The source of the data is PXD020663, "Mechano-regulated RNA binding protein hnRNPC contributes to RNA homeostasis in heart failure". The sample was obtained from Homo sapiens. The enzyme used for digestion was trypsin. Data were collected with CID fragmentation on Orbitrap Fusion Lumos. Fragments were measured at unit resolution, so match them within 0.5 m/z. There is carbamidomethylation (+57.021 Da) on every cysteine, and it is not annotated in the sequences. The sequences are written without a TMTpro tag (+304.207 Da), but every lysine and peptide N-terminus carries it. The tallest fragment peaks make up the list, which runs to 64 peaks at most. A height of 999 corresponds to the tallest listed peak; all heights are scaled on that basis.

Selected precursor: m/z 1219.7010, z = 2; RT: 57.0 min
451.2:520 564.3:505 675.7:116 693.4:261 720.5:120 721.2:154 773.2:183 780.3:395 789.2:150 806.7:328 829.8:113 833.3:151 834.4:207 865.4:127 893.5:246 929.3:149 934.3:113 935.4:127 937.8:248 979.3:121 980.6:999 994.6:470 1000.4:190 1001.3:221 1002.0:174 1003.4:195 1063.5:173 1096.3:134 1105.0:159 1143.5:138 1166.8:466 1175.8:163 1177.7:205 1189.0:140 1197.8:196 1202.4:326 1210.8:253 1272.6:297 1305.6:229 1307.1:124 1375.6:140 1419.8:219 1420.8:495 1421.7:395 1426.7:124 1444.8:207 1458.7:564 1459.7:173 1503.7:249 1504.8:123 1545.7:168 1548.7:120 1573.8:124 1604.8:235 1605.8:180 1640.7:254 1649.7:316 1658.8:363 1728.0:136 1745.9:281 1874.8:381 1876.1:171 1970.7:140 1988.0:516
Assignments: 980.6 [b3]; 1458.7 [y10]; 451.2 [y1]; 1988.0 [b12]; 564.3 [y2]; 994.6 [y6]; 1166.8 [y8]; 780.3 [y4]; 1874.8 [b11]; 1658.8 [b9]; 1272.6 [b5]; 1745.9 [b10]; 693.4 [y3]; 1640.7 [b9-18]; 1210.8 [precursor-18^2+]; 893.5 [y5]; 1444.8 [b7]; 1459.7 [y10 13C]; 1545.7 [b8]; 1143.5 [b4]; 865.4 [b2]; 1573.8 [y11]; 1426.7 [b7-18]
Sequences that fit:
1. QKDYETATLSEIK [near certain]
Mods: only the fixed ones | Error: -0.5 ppm | Explained intensity: 50% | Cleavages seen: 10 of 12 | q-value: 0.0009 | Protein match: Alpha-actinin-1 (ACTN1, P12814) | Location: 419-431 | Residues whose order the peaks leave open: Q1-K2, T6-A7